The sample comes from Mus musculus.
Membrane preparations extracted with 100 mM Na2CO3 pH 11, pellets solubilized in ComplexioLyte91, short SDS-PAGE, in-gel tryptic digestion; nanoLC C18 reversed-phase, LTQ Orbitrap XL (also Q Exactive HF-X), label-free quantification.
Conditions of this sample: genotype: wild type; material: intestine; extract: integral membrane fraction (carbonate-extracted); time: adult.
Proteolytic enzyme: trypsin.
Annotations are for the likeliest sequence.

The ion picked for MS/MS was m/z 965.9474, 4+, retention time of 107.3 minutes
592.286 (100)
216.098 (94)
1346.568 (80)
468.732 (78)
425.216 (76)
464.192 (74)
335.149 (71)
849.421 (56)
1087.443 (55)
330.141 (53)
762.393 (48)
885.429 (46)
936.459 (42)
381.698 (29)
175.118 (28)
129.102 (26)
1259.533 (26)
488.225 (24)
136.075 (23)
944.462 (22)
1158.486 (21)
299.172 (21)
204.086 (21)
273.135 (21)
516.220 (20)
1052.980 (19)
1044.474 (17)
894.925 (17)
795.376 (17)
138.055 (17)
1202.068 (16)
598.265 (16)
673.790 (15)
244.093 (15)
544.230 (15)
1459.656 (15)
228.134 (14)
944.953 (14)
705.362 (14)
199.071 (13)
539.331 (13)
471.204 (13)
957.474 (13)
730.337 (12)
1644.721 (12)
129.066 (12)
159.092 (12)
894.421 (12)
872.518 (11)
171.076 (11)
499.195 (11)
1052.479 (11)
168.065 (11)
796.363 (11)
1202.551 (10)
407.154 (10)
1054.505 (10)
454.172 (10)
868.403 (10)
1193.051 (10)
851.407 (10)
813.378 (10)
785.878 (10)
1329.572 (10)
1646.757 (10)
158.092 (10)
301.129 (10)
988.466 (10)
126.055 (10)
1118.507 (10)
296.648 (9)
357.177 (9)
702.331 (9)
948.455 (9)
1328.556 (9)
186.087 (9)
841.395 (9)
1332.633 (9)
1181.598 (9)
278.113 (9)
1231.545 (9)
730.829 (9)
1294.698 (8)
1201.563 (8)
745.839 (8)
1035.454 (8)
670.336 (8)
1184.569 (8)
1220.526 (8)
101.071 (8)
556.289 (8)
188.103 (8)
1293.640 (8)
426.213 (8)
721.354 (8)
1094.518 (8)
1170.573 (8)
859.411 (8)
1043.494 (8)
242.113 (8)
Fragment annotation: 175.118 -> y1, 335.149 -> y2, 464.192 -> y3, 592.286 -> y4, 296.648 -> y4++, 762.393 -> y6, 381.698 -> y6++, 849.421 -> y7, 425.216 -> y7++, 936.459 -> y8, 468.732 -> y8++, 1087.443 -> y9, 544.230 -> y9++, 1158.486 -> y10, 1259.533 -> y11, 1346.568 -> y12, 673.790 -> y12++, 1459.656 -> y13, 1644.721 -> y15, 216.098 -> b2, 330.141 -> b3, 516.220 -> b4, 885.429 -> b7, 1052.479 -> b17++, 1201.563 -> b20++, 158.092 -> y1-NH3, 1328.556 -> y12-H2O, 199.071 -> b2-NH3, 499.195 -> b4-NH3, 598.265 -> b5-NH3, 868.403 -> b7-NH3, 1193.051 -> b20-NH3++, 188.103 -> a2, 488.225 -> a4, 186.087 -> internal NA, 228.134 -> internal IN, 244.093 -> internal NE, 273.135 -> internal NW-CO, 278.113 -> internal YN, 299.172 -> internal INA, 301.129 -> internal NW, 357.177 -> internal NEI, 407.154 -> internal YNE, 101.071 -> imm. Q, 136.075 -> imm. Y, 159.092 -> imm. W, 1052.980 -> b17++ iso1, 1202.068 -> b20++ iso1
Candidate: TNNWVNRPPTLM(+15.99)EQYNEINAISTAC(+47.98)SSGLKEC(+57.02)R (0.75); alternatively TNNWVNRPP(+15.99)TLMEQYNEINAISTAC(+47.98)SSGLKEC(+57.02)R (0.05); alternatively TNNWVNRP(+15.99)PTLMEQYNEINAISTAC(+47.98)SSGLKEC(+57.02)R (0.05)
Positional isomers that this scan does not fully resolve.
Source protein: Aminopeptidase N (Anpep, P97449)
Residues: 736-768
Taxon: Mus musculus
Precursor neutral mass: 3859.760 Da